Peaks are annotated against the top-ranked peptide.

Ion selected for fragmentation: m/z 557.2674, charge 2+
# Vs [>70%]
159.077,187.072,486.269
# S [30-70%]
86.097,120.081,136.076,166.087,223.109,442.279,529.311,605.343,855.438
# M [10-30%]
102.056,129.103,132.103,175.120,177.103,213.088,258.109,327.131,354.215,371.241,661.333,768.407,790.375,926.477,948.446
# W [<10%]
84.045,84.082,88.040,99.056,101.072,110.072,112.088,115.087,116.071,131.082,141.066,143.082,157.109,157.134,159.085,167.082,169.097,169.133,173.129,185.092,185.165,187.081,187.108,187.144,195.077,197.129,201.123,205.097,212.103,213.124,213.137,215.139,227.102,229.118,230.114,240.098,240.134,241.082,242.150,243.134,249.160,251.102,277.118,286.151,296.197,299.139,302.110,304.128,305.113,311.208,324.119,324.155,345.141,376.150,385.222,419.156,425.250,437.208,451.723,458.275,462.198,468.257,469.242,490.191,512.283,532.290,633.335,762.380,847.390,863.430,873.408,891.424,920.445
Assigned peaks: imm. E-H2O (84.045); imm. E (102.056); imm. R-NH3 (112.088); imm. F (120.081); y1 (166.087); y2-H2O (205.097); y2 (223.109); b2 (286.151); y3 (324.155); b3 (385.222); b7-H2O 2+ (437.208); b4 (532.290); a5 (633.335); b5 (661.333); a6 (762.380); b6 (790.375); a7 (863.430); b7-H2O (873.408); b7 (891.424); a8 (920.445); b8 (948.446)
Possible peptides: {"REVFEETGF": "confident"}
Molecular formula: C50H72N12O17; Calculated monoisotopic mass: 1112.5138 Da; Intensity explained: 23%; Cleavages seen: 7 of 8; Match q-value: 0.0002; Protein: m7GpppN-mRNA hydrolase (DCP2, Q8IU60); Location: 143-151; Organism: Homo sapiens; Neutral mass: 1112.520 Da

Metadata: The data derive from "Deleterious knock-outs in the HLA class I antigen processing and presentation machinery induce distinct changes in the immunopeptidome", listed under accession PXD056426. Taxon: Homo sapiens. Take into account that no protease digestion was applied to these peptides. The instrument in this experiment was Q Exactive HF; ions were fragmented by HCD.